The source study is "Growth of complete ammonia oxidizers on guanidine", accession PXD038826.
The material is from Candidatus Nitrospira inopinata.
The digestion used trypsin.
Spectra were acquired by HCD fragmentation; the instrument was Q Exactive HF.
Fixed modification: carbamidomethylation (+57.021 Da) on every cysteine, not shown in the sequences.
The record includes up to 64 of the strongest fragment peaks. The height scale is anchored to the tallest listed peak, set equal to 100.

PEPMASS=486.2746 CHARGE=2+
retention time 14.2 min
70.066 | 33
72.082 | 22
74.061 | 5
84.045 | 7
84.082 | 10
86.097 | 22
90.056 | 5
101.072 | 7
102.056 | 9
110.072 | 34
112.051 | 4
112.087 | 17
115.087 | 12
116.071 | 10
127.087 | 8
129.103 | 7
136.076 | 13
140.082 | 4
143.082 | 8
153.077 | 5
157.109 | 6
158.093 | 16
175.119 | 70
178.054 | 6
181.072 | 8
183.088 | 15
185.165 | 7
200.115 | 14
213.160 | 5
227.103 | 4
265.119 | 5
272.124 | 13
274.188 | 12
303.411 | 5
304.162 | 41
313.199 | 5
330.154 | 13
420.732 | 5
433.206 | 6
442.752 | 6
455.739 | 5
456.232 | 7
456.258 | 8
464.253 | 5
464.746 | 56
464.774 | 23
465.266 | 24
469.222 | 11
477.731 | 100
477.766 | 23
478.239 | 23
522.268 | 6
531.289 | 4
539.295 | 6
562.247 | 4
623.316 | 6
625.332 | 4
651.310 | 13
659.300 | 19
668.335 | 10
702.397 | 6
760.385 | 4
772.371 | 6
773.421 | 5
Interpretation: (carb)-RLQVQER [good]
Modifications: carbamylation on the N-terminus
Elemental formula: C39H70N16O13
Calculated monoisotopic mass: 970.5308 Da
Share of listed intensity explained: 27%
Bonds covered: 5 of 6
Protein: GTP cyclohydrolase 1 (folE, A0A0S4KRI1)
Protein's organism: Candidatus Nitrospira
Order not fixed by the main ion series: V4-Q5
Assigned peaks: y1 (175.119), y2 (304.162), L/I immonium (86.097), V immonium (72.082), R-NH3 immonium (112.087), y1-NH3 (158.093), b1 (200.115), E immonium (102.056), E-H2O immonium (84.045), Q immonium (101.072), y1-H2O (157.109), b2 (313.199), y4 (531.289)